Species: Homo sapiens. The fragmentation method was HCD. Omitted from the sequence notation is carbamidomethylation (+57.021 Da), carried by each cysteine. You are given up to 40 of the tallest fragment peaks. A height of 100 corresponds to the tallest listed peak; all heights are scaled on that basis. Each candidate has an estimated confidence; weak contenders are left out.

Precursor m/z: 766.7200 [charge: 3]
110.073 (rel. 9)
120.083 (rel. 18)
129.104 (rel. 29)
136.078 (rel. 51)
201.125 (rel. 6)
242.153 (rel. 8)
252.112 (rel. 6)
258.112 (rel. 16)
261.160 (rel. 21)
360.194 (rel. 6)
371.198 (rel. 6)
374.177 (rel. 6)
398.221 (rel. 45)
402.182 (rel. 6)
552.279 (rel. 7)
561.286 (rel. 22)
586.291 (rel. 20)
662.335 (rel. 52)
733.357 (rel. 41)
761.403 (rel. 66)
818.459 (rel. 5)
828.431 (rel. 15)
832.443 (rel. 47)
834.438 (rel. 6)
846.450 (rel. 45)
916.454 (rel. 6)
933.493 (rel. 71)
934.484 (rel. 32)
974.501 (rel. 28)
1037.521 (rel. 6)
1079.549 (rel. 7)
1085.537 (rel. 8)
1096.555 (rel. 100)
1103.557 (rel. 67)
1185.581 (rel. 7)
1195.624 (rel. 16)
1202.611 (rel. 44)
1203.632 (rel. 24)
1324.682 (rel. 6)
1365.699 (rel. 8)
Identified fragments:
immonium H	110.073
immonium F	120.083
y1-18	129.104
immonium Y	136.078
internal VT	201.125
internal LQ	242.153
internal HN	252.112
internal QE	258.112
y2	261.160
b4	360.194
internal LQE	371.198
internal PEF	374.177
y3	398.221
internal TYH	402.182
b10^2+	552.279
y4	561.286
b6	586.291
y5	662.335
b7	733.357
y6	761.403
b8-18	828.431
y7	832.443
b8	846.450
y8-17	916.454
y8	933.493
b9	974.501
y19^2+	1085.537
y9	1096.555
b10	1103.557
b11-17	1185.581
y10	1195.624
b11	1202.611
y11	1324.682
b12	1365.699
Candidate: KSSGPEFLQEVYTAVTYHNK [very likely]
Mods: none
Chemical formula: C104H156N26O33
Theoretical neutral mass: 2297.1328 Da
Bonds covered: 15 of 19
Protein match: Dedicator of cytokinesis protein 8 (DOCK8, Q8NF50)
Protein's organism: Homo sapiens
Observed mass: 2297.138 Da
Order taken from the database: S2-G4, P5-E6, N19-K20